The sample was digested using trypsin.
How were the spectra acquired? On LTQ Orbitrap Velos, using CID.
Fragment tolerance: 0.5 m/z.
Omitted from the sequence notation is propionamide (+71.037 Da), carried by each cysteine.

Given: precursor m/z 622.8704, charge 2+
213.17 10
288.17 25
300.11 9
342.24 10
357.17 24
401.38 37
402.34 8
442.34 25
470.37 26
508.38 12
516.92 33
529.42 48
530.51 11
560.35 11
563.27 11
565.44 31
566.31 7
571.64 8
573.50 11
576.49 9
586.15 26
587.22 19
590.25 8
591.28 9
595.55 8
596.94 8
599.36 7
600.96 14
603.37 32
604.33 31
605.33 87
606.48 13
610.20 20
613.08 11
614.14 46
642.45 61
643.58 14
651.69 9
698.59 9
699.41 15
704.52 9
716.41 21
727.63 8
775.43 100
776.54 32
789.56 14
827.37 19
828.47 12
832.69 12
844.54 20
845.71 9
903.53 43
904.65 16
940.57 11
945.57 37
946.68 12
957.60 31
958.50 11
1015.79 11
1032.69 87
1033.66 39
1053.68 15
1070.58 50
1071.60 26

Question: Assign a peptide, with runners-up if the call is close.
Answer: VIENFLQLIR
Est. probability: 99%

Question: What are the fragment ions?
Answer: {"213.17": "b2", "288.17": "y2", "342.24": "b3", "401.38": "y3", "402.34": "y3+i", "516.92": "y8^2", "529.42": "y4", "530.51": "y4+i", "573.50": "y9^2", "603.37": "b5", "614.14": "precursor-18^2", "642.45": "y5", "643.58": "y5+i", "699.41": "b6-17", "716.41": "b6", "789.56": "y6", "844.54": "b7", "845.71": "b7+i", "903.53": "y7", "904.65": "y7+i", "940.57": "b8-17", "957.60": "b8", "958.50": "b8+i", "1032.69": "y8", "1033.66": "y8+i", "1053.68": "b9-17", "1070.58": "b9", "1071.60": "b9+i"}